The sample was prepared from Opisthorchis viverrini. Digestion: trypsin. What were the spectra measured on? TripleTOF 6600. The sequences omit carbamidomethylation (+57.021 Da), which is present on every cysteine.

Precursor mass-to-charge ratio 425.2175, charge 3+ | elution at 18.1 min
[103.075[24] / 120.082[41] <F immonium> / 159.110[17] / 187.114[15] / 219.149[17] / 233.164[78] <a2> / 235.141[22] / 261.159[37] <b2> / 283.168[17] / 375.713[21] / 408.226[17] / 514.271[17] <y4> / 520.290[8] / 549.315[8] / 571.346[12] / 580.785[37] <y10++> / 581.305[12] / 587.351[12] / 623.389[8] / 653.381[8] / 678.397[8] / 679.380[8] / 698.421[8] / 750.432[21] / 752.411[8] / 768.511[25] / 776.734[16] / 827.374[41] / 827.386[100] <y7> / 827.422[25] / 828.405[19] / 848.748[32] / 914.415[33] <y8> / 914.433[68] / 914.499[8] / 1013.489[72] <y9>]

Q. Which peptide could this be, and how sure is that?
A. LFVSPDTTEHK (prob. 98%)

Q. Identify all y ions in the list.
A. y4, y7, y8, y9 and y10.